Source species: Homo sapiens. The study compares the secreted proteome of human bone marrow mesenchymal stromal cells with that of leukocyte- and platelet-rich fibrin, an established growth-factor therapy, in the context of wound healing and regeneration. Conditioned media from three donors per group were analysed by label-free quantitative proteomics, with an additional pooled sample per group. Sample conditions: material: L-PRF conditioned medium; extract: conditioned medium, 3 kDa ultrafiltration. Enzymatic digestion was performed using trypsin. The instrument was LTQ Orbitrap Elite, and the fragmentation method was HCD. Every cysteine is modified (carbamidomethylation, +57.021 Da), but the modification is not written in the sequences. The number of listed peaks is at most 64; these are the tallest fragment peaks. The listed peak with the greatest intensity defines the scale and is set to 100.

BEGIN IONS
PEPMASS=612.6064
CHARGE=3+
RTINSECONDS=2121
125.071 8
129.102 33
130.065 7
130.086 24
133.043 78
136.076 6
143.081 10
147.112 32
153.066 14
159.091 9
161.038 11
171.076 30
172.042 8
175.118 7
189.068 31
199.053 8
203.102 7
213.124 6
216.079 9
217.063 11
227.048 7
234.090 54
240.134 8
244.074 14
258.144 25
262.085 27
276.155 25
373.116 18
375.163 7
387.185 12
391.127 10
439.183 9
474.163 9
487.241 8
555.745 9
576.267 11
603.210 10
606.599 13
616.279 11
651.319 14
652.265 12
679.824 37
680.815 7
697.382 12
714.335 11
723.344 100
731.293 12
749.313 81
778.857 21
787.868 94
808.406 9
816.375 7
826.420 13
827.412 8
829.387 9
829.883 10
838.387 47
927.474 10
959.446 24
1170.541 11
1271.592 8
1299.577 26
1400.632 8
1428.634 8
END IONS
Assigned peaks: y1-H2O (129.102), y1-NH3 (130.086), a1 (133.043), y1 (147.112), W immonium (159.091), y3^2 (203.102), a2 (234.090), b2-H2O (244.074), y2-H2O (258.144), b2 (262.085), y2 (276.155), b3-H2O (373.116), y6^2 (375.163), y3-H2O (387.185), b3 (391.127), b7^2 (439.183), internal PSCE (474.163), internal SGWR (487.241), internal PSCEE (603.210), parent-H2O^3 (606.599), y10^2 (651.319), y5 (652.265), y11^2 (679.824), y12-H2O^2 (714.335), y12^2 (723.344), y6-H2O (731.293), y6 (749.313), y13-H2O^2 (778.857), y13^2 (787.868), y14-H2O^2 (829.387), y14-NH3^2 (829.883), y14^2 (838.387), y8 (959.446), b11 (1271.592)
Proposed sequence: CTESGWRPLPSCEEK
Assignment confidence: 99%
Modifications: only the fixed ones | Molecular formula: C76H118N22O27S2 | Precursor error: -0.2 ppm | Protein match: Complement factor H (CFH, P08603) | Residues: 251-265 | Protein's organism: Homo sapiens | Specificity: one end was not made by the enzyme | Residues whose order the peaks leave open: W6-R7, P8-L9